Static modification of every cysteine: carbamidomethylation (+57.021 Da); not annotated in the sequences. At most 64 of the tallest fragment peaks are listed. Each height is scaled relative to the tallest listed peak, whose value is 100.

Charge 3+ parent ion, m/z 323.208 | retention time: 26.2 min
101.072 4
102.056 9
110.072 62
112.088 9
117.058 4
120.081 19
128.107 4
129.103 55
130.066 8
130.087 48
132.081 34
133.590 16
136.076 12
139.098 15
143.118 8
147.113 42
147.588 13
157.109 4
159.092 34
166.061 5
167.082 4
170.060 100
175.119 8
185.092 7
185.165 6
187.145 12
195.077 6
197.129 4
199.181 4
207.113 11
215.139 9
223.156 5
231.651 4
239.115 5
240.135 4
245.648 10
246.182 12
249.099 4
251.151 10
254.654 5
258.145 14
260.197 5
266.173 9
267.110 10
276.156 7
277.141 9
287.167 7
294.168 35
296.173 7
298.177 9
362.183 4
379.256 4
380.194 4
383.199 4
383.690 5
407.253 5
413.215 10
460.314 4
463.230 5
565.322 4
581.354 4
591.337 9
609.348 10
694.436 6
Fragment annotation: 147.113 is y1, 246.182 is y2, 460.314 is y4, 294.168 is b2, 147.588 is b2++, 407.253 is b3, 254.654 is b4++, 609.348 is b5, 129.103 is y1-H2O, 130.087 is y1-NH3, 276.156 is b2-H2O, 277.141 is b2-NH3, 245.648 is b4-H2O++, 591.337 is b5-H2O, 296.173 is b5-H2O++, 266.173 is a2, 379.256 is a3, 581.354 is a5, 110.072 is immonium H, 112.088 is immonium R-NH3
Best match: RHLTTLVK (secure, 99%)
Modified residues: none | Theoretical neutral mass: 966.5974 Da | Source protein: Chitinase-3-like protein 1 (CHI3L1, A0A3Q2LG11) | Position in protein: 152-159 | Species: Equus caballus | Neutral mass: 966.602 Da | Order not fixed by the main ion series: R1-H2

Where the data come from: Species of origin: Equus caballus. Conditions of this sample: material: synovial fluid; extract: ProteoMiner depleted. Peptides were generated by digestion with trypsin. MS used: Q Exactive.